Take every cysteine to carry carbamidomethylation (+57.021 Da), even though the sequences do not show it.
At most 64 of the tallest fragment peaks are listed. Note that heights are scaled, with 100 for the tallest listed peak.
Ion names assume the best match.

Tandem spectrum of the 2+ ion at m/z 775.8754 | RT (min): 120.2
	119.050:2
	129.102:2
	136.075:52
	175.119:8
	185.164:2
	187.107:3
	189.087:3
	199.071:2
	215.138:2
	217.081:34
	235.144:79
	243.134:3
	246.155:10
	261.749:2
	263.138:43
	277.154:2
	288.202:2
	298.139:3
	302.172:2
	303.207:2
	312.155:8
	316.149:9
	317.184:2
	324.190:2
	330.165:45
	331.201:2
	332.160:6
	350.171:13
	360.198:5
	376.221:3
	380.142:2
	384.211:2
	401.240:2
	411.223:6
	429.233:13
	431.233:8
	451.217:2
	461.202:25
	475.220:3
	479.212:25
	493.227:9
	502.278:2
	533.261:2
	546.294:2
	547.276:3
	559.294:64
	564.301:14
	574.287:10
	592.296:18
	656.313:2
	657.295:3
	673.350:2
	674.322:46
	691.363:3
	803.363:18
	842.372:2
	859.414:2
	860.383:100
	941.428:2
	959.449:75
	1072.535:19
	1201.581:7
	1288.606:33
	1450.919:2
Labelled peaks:
136.075 → Imm-Y
175.119 → y1
187.107 → internal-VS
189.087 → internal-SE-CO
199.071 → internal-SE-H2O
215.138 → internal-EI-CO
217.081 → internal-SE
235.144 → a2
243.134 → internal-EI
246.155 → y2
263.138 → b2
298.139 → internal-VSE-H2O
312.155 → internal-SEI-H2O
316.149 → internal-VSE
330.165 → internal-SEI
332.160 → b3-H2O
350.171 → b3
360.198 → y3
429.233 → internal-VSEI
431.233 → y4
451.217 → a4
461.202 → b4-H2O
479.212 → b4
559.294 → y6
564.301 → a5
574.287 → b5-H2O
592.296 → b5
657.295 → y7-NH3
673.350 → b6-H2O
674.322 → y7
691.363 → b6
803.363 → y8
842.372 → y9-H2O
859.414 → b8-H2O
860.383 → y9
959.449 → y10
1072.535 → y11
1201.581 → y12
1288.606 → y13
Sequence: YVSEIVGEN[Deamidated]GAANAR (prob. 0.99)
Modified residues: deamidation on N9; Formula: C65H103N19O25; Precursor mass error: -0.6 ppm; Bond coverage: 12 of 14

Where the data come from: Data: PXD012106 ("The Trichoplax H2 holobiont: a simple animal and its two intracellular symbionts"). The origin of the sample is Trichoplax sp. H2. Experimental condition: material: whole animals. The proteins were cleaved with trypsin. Spectra from Q Exactive, fragmentation method HCD.